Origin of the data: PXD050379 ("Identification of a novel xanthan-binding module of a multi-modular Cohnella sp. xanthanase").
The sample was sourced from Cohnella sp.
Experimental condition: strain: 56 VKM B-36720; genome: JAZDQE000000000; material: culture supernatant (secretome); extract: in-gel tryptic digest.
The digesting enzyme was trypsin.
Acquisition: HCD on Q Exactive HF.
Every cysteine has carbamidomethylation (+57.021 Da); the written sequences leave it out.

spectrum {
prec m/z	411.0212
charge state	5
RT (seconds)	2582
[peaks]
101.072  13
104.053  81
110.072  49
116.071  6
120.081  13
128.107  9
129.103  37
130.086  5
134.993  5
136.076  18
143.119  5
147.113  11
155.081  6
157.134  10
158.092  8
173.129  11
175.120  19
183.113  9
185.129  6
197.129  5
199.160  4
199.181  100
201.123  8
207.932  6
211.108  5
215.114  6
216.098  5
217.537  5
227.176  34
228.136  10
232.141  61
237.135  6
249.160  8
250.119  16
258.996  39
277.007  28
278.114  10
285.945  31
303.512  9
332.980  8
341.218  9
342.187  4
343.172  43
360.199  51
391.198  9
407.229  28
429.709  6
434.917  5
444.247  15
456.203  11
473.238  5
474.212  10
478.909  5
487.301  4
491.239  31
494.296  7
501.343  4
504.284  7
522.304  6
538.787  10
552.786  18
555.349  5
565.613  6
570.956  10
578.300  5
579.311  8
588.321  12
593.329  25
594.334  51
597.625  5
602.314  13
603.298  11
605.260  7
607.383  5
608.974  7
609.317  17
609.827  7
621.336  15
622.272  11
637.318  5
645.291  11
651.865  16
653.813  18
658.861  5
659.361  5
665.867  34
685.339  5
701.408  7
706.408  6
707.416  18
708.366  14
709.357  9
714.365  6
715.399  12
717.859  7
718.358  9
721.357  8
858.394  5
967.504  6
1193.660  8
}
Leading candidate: LLNYIKPDHVHVMMQGR
Reliability: 99%
Other candidates: nothing close
Modified residues: none
Chemical formula: C91H147N27O23S2
Share of listed intensity explained: 53%
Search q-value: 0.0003
Protein match: Fe-S cluster assembly ATPase SufC (sufC, A0ABT6TFQ2)
Residues: 208-224
Observed mass: 2050.070 Da
Order not fixed by the main ion series: P7-V10
Interpreted peaks:
- immonium Q, 101.072
- immonium M, 104.053
- immonium H, 110.072
- immonium Y, 136.076
- y1-17, 158.092
- y1, 175.120
- a2, 199.181
- y2-17, 215.114
- b2, 227.176
- int(LN), 228.136
- y2, 232.141
- int(HV), 237.135
- int(NY-28), 250.119
- int(NY), 278.114
- b3, 341.218
- y3-18, 342.187
- y3-17, 343.172
- y3, 360.199
- int(LNY), 391.198
- y7^2, 429.709
- b11^3, 444.247
- y4-17, 474.212
- y12^3, 478.909
- y4, 491.239
- b4, 504.284
- y14^3, 570.956
- y5-17, 605.260
- y15^3, 608.974
- y5, 622.272
- y11-17^2, 645.291
- y11^2, 653.813
- b11^2, 665.867
- int(PDHVHV), 685.339
- b12^2, 715.399
- y12^2, 717.859
- y12^2 M+1, 718.358
- y6, 721.357
- b10, 1193.660